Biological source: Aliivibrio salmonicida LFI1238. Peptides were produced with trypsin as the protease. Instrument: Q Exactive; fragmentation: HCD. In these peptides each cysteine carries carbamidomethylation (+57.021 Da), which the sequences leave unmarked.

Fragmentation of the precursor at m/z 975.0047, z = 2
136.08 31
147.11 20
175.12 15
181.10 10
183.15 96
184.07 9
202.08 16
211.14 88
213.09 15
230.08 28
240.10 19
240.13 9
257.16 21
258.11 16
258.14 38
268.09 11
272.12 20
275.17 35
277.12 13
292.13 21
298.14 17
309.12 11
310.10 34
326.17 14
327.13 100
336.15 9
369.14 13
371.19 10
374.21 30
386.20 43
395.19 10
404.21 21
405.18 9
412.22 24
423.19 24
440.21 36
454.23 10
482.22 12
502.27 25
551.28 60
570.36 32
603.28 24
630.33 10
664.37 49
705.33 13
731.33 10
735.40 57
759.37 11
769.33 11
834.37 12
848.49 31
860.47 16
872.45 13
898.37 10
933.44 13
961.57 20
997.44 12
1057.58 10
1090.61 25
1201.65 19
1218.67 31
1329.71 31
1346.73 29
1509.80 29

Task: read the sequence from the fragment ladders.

The neutral mass is 1947.995 Da for the 2+ precursor at m/z 975.0047.

From the C-terminus, the y series, with water plus one proton (19.018) as its origin:
y1 147.11: +128.09 = K
y2 275.17: +128.06 = Q
y3 404.21: +129.04 = E
y4 551.28: +147.07 = F
y5 664.37: +113.09 = L/I
y6 735.40: +71.03 = A
y7 848.49: +113.09 = L/I
y8 961.57: +113.08 = L/I
y9 1090.61: +129.04 = E
y10 1218.67: +128.06 = Q
y11 1346.73: +128.06 = Q
y12 1509.80: +163.07 = Y
Step from the last y ion to MH+: 439.20 = an open gap

With a proton (1.007) as the starting point, the b ladder from the N-terminus reads:
b2 230.08: +229.07 = a gap that fits D + N (order open)
b3 327.13: +97.05 = P
b4 440.21: +113.08 = L/I
b5 603.28: +163.07 = Y
b6 731.33: +128.05 = Q

These steps get as far as [gap 229.07]PLYQQELLALFEQK, leaving the gaps open. I and L are not distinguished.

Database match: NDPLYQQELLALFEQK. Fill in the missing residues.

Gap 229.07 -> ND (229.070)
Peptide mass: 1947.994 Da (calculated).

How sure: 99%
Identified fragments:
| m/z | ion |
|---|---|
| 327.13 | b(3) |
| 183.15 | int. PL-CO |
| 211.14 | int. PL |
| 551.28 | y(4) |
| 735.40 | y(6) |
| 664.37 | y(5) |
| 386.20 | y(3)-H2O |
| 258.14 | y(2)-NH3 |
| 440.21 | b(4) |
| 275.17 | y(2) |
| 310.10 | b(3)-NH3 |
| 848.49 | y(7) |
| 1218.67 | y(10) |
| 136.08 | immonium Y |
| 1329.71 | y(11)-NH3 |
| 374.21 | int. PLY |
| 1346.73 | y(11) |
| 1509.80 | y(12) |
| 230.08 | b(2) |
| 1090.61 | y(9) |
| 502.27 | int. PLYQ |
| 412.22 | a(4) |
| 423.19 | b(4)-NH3 |
| 603.28 | b(5) |
| 257.16 | y(2)-H2O |
| 292.13 | int. YQ |
| 404.21 | y(3) |
| 147.11 | y(1) |
| 961.57 | y(8) |
| 1201.65 | y(10)-NH3 |
| 240.10 | int. QE-H2O |
| 202.08 | a(2) |
| 860.47 | y(14) 2+ |
| 258.11 | int. QE |
| 213.09 | int. DP |
| 326.17 | int. DPL |
| 277.12 | int. FE |
| 309.12 | b(3)-H2O |
| 759.37 | int. PLYQQE |
| 630.33 | int. PLYQQ |
| 371.19 | int. QEL |
| 731.33 | b(6) |
| 405.18 | int. FEQ |